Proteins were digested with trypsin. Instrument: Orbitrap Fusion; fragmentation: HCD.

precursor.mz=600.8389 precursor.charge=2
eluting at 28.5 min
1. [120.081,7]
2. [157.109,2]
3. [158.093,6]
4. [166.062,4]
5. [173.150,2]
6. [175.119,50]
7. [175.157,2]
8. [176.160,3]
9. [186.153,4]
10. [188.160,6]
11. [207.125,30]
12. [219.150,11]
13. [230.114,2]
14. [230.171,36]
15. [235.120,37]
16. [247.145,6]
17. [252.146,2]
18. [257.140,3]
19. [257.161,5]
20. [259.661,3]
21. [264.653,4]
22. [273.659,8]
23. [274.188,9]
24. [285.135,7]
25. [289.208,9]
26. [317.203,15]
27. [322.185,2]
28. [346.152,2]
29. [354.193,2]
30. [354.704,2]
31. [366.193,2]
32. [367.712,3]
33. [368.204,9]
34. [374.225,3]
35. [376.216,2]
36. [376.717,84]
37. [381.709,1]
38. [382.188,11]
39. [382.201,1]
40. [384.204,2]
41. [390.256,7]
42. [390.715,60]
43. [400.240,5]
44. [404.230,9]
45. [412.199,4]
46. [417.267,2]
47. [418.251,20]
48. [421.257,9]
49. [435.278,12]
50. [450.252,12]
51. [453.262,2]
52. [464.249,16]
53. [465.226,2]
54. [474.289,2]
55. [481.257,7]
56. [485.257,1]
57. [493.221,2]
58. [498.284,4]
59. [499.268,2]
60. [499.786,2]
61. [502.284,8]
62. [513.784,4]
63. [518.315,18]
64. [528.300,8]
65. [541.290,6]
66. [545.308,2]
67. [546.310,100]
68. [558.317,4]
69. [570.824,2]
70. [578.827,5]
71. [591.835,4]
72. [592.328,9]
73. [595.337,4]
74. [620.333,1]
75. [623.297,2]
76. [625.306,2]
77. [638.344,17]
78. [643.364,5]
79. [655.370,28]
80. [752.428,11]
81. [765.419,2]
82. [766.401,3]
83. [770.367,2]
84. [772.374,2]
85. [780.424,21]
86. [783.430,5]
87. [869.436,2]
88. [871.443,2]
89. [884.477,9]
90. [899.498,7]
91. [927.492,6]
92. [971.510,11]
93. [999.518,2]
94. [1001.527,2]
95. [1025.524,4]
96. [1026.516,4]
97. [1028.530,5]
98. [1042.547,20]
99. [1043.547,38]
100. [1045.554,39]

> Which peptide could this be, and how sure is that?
{"(+229.16)-STQPHFVR": "secure"}

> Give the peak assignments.
immonium F = 120.08, y1-H2O = 157.11, y1-NH3 = 158.09, y1 = 175.12, int PH-CO = 207.13, int FV-CO = 219.15, int TQ = 230.11, whole tag = 230.17, int PH = 235.12, int FV = 247.15, int HF-CO = 257.14, y2-NH3 = 257.16, y2 = 274.19, int HF = 285.14, a1 = 289.21, b1 = 317.20, b5-H2O(2+) = 381.71, int PHF = 382.19, b5-NH3(2+) = 382.20, int HFV = 384.20, a2 = 390.26, b5(2+) = 390.72, b2-H2O = 400.24, y3-NH3 = 404.23, b2 = 418.25, y3 = 421.26, b6(2+) = 464.25, int PHFV = 481.26, b7(2+) = 513.78, a3 = 518.32, b3-H2O = 528.30, y4-NH3 = 541.29, b3 = 546.31, y4 = 558.32, parent-H2O(2+) = 591.84, parent-NH3(2+) = 592.33, y5-NH3 = 638.34, b4 = 643.36, y5 = 655.37, a5 = 752.43, y6-NH3 = 766.40, b5 = 780.42, y6 = 783.43, y7 = 884.48, a6 = 899.50, b6 = 927.49

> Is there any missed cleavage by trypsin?
No, none.

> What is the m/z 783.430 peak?
Peak at m/z 783.430, assigned y6: the last 6 residues (QPHFVR), charge 1+.

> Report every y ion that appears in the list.
y1, y2, y3, y4, y5, y6 and y7.

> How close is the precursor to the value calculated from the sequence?
Calc. m/z 600.8380, error +1.5 ppm.